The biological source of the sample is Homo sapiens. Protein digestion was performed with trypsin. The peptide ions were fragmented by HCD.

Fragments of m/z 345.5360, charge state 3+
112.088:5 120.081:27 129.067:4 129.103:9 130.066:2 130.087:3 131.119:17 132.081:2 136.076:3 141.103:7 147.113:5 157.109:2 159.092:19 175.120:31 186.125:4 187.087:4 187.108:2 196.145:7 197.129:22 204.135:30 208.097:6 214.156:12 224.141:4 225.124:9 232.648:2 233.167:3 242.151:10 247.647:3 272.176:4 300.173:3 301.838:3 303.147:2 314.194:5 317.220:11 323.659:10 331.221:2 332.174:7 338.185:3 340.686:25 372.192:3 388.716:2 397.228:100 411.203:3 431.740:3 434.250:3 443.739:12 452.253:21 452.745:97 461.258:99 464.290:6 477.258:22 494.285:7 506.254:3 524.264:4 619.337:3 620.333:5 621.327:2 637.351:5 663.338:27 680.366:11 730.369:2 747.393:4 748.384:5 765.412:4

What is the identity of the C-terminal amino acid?
Arginine, written R.

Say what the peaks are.
- 175.120: y1
- 331.221: y2
- 494.285: y3
- 247.647: y3^2+
- 680.366: y4
- 340.686: y4^2+
- 397.228: y5^2+
- 461.258: y6^2+
- 242.151: b2
- 157.109: y1-H2O
- 314.194: y2-NH3
- 477.258: y3-NH3
- 663.338: y4-NH3
- 332.174: y4-NH3^2+
- 388.716: y5-NH3^2+
- 452.745: y6-NH3^2+
- 224.141: b2-H2O
- 225.124: b2-NH3
- 214.156: a2
- 272.176: internal IW-CO
- 300.173: internal IW
- 506.254: internal WYR
- 619.337: internal IWYR
- 112.088: imm R-NH3
- 136.076: imm Y
- 159.092: imm W

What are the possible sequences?
LQIWYRR (confidence 0.99)

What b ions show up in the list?
b2.